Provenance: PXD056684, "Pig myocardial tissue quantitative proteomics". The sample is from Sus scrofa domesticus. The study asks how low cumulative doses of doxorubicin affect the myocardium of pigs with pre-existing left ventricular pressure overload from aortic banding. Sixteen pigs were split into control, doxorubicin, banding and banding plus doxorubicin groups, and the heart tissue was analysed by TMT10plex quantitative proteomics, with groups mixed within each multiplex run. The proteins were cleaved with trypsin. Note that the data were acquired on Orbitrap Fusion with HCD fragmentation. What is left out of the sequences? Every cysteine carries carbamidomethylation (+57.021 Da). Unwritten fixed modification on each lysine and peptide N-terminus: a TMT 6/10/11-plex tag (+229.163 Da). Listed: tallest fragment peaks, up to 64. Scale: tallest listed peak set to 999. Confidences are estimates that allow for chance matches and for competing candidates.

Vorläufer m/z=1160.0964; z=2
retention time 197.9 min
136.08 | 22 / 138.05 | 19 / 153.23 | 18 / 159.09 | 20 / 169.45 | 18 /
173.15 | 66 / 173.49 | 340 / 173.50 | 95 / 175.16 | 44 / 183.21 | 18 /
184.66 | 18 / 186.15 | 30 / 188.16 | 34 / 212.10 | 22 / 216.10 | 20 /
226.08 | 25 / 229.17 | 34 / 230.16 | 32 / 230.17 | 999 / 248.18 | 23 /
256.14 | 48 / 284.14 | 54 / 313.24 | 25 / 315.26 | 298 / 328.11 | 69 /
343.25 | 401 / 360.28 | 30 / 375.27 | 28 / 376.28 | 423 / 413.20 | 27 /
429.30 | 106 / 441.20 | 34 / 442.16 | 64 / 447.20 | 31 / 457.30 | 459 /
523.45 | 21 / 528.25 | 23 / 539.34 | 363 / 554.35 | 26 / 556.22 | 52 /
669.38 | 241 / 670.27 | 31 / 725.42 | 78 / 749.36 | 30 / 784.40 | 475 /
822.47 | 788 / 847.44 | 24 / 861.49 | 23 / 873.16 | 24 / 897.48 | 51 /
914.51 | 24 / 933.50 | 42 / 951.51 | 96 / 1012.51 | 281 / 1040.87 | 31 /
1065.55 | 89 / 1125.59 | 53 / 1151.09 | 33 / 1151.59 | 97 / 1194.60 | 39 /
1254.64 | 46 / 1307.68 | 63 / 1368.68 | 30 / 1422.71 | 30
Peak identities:
376.28,y1
539.34,y2
725.42,y3
822.47,y4
951.51,y5
1065.55,y6
1194.60,y7
1307.68,y8
1422.71,y9
343.25,b1
457.30,b2
554.35,b3
669.38,b4
784.40,b5
897.48,b6
1012.51,b7
1125.59,b8
1254.64,b9
1368.68,b10
933.50,y5-H2O
315.26,a1
429.30,a2
1151.09,prec-H2O++
1151.59,prec-NH3++
212.10,NP internal
256.14,PW-CO internal
284.14,PW internal
328.11,PDD internal
441.20,PDDI internal
442.16,NPDD internal
447.20,PWY internal
556.22,PDDID internal
136.08,imm. Y
159.09,imm. W
230.17,tag ion
Matches:
#1 INPDDIDLENEPWYK - 0.99
Matched intensity: 84% | Bonds covered: 14 of 14 | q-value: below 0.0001 | Precursor neutral mass: 2318.178 Da